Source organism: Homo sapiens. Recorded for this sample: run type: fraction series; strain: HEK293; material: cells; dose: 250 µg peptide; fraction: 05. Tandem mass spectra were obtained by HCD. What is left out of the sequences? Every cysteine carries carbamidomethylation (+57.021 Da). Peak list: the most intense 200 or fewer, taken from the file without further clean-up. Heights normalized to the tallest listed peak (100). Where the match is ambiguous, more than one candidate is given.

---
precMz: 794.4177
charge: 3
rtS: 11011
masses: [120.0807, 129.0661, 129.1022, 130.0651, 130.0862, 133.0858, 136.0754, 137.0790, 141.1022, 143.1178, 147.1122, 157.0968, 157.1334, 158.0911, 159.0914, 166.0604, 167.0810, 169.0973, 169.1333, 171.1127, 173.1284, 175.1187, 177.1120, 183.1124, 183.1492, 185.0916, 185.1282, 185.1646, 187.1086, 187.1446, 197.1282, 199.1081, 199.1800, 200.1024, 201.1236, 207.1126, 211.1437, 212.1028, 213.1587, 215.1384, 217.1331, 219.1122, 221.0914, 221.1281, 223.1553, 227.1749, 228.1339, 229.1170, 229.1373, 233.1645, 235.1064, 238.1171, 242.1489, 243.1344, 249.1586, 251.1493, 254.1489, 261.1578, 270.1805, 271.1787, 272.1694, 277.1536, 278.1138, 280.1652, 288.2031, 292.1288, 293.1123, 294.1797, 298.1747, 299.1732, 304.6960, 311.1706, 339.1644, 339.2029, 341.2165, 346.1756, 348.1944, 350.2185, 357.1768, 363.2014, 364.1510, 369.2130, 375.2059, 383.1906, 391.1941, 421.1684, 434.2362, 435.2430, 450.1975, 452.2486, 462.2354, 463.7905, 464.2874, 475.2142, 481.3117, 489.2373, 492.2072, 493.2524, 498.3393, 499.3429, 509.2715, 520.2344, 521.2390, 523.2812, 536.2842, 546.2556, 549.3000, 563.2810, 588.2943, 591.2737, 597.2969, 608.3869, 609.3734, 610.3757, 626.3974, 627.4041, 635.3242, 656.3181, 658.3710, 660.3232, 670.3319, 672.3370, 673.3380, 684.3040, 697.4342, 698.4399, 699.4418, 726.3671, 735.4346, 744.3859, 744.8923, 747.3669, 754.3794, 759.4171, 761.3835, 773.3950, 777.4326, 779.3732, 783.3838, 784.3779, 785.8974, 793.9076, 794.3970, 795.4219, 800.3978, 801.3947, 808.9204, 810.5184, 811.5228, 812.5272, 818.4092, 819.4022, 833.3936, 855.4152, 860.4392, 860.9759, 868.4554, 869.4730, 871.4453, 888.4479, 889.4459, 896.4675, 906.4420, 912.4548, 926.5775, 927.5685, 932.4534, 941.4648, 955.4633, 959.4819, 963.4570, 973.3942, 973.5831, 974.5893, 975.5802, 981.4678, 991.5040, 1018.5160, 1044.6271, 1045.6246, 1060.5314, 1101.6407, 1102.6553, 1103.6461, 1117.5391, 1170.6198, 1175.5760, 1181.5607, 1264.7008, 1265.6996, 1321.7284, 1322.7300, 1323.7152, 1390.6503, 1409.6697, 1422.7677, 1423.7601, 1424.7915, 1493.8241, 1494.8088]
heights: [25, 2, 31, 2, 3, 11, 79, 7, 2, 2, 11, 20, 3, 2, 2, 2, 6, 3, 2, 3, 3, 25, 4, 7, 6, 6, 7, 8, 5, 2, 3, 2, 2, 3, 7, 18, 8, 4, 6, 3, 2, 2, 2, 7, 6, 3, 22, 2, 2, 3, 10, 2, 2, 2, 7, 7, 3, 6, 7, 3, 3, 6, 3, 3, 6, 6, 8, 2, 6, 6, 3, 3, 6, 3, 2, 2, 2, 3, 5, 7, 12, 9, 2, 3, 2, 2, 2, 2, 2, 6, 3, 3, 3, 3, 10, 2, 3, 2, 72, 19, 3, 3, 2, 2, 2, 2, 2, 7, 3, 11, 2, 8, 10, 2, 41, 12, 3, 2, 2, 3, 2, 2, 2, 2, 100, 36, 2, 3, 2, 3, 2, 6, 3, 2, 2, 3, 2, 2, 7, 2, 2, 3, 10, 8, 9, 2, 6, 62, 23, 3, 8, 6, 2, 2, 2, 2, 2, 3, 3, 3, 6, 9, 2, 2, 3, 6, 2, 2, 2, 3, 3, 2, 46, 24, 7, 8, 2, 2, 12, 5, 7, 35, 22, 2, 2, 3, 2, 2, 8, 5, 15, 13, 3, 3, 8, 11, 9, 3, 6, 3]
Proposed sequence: GVAYEAPSLATGYGAYLAQPLLR, near certain, 98%
Modifications: none
Calculated monoisotopic mass: 2380.2427 Da
From protein: Proteasome subunit beta type-4 (PSMB4, P28070)
Location: 174-196
Species: Homo sapiens
Residues the ladder does not order: G1-V2, P7-L9, P20-L21
Fragment ions: 129.07: internal GA, 129.10: a2, 136.08: imm. Y, 137.08: imm. Y iso1, 141.10: internal AP-CO, 143.12: internal VA-CO, 157.10: b2, 157.13: internal LA-CO, 158.09: y1-NH3, 167.08: internal PS-H2O, 169.10: internal AP, 171.11: internal VA, 173.13: internal SL-CO, 175.12: y1, 183.11: internal SL-H2O, 183.15: internal PL-CO, 185.09: internal PS, 185.13: internal LA, 199.18: internal LL-CO, 200.10: internal AQ, 201.12: internal SL, 207.11: internal AY-CO, 211.14: internal PL, 221.09: internal GY, 227.17: internal LL, 228.13: b3, 229.14: b3 iso1, 235.11: internal AY, 249.16: internal YL-CO, 271.18: y2-NH3, 277.15: internal YL, 278.11: internal GYG, 280.17: internal PSL-H2O, 288.20: y2, 292.13: internal YGA, 293.11: internal YE, 298.17: internal PSL, 339.20: internal QPL, 363.20: a4, 364.15: internal AYE, 369.21: internal APSL, 391.19: b4, 481.31: y4-NH3, 498.34: y4, 499.34: y4 iso1, 520.23: b5, 521.24: b5 iso1, 563.28: a6, 591.27: b6, 609.37: y5-NH3, 610.38: y5-NH3 iso1, 626.40: y5, 627.40: y5 iso1, 697.43: y6, 698.44: y6 iso1, 699.44: y6 iso2, 810.52: y7, 811.52: y7 iso1, 812.53: y7 iso2, 888.45: b9, 941.46: b10-H2O, 959.48: b10, 973.58: y8, 974.59: y8 iso1, 1044.63: y9, 1045.62: y9 iso1, 1060.53: b11, 1101.64: y10, 1117.54: b12, 1264.70: y11, 1265.70: y11 iso1, 1321.73: y12, 1322.73: y12 iso1, 1390.65: b15-H2O, 1422.77: y13, 1423.76: y13 iso1, 1493.82: y14